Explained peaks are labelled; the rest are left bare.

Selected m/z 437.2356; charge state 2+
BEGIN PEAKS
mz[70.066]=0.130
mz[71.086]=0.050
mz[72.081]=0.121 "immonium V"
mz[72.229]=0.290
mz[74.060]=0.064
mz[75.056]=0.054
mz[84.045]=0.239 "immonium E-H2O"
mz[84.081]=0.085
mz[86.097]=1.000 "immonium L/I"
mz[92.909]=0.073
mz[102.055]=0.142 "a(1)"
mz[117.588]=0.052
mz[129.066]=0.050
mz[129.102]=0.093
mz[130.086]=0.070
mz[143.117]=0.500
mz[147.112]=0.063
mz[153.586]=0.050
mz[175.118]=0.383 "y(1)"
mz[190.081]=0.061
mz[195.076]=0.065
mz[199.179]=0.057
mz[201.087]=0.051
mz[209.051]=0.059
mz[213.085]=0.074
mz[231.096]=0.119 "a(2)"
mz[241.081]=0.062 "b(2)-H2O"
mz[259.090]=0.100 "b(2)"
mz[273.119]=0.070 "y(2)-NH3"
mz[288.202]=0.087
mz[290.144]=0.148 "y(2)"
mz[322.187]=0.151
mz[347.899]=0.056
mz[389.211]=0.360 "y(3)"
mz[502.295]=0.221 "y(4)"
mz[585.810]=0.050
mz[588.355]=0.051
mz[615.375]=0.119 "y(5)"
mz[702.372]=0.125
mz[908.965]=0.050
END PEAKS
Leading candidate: EELLVDR
Conf.: very high
Modified residues: none; Elemental formula: C37H64N10O14; Backbone bonds with an ion: 5 of 6; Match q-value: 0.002; Protein's organism: Nitrospira moscoviensis; Measured neutral mass: 872.457 Da

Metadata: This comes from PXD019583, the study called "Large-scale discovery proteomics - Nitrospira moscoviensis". Taxon: Nitrospira moscoviensis. Conditions of this sample: run type: fraction series; strain: M-1; genome: NZ_CP011801.1; material: cells; medium: NOB mineral salts medium with nitrite; setting: membrane bioreactor, steady state; extract: soluble protein fraction, high pH reversed-phase fractionated; fraction: high pH fraction 1. The digest was prepared with trypsin. Recorded on Q Exactive.